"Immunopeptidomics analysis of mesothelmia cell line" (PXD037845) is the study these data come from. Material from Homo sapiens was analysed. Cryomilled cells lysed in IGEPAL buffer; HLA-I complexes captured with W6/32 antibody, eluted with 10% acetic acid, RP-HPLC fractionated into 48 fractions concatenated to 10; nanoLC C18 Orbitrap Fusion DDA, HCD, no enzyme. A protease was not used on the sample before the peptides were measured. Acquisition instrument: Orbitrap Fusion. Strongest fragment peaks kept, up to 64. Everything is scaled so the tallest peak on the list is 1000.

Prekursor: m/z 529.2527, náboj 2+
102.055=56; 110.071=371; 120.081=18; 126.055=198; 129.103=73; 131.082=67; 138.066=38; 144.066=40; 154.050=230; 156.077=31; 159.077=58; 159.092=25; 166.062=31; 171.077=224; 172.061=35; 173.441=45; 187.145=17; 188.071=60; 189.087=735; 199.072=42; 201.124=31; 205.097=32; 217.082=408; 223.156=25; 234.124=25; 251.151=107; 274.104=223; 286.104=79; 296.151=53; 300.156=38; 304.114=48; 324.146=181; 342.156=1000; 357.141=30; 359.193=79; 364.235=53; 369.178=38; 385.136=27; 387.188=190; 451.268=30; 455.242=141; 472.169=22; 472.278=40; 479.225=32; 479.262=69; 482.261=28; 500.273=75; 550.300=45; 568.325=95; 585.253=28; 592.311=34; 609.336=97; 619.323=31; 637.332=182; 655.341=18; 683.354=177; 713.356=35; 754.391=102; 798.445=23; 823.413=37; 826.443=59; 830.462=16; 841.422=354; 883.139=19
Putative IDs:
* SESADLIHW, probability 99%
Chemical formula: C47H68N12O16
Calculated monoisotopic mass: 1056.4876 Da
Error: +3.0 ppm
Matched intensity: 70%
Backbone bonds with an ion: 7 of 8
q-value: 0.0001
From protein: Nesprin-1 (SYNE1, Q8NF91)
Position in protein: 6802-6810
Organism: Homo sapiens
Peak identities:
| m/z | ion |
|---|---|
| 205.097 | y1 |
| 342.156 | y2 |
| 455.242 | y3 |
| 568.325 | y4 |
| 683.354 | y5 |
| 754.391 | y6 |
| 841.422 | y7 |
| 217.082 | b2 |
| 304.114 | b3 |
| 324.146 | y2-H2O |
| 823.413 | y7-H2O |
| 199.072 | b2-H2O |
| 286.104 | b3-H2O |
| 357.141 | b4-H2O |
| 472.169 | b5-H2O |
| 585.253 | b6-H2O |
| 189.087 | a2 |
| 131.082 | int SA-CO |
| 159.077 | int SA |
| 223.156 | int IH-CO |
| 251.151 | int IH |
| 274.104 | int SAD |
| 300.156 | int ADL |
| 364.235 | int LIH |
| 387.188 | int SADL |
| 479.262 | int DLIH |
| 102.055 | immonium E |
| 110.071 | immonium H |
| 159.092 | immonium W |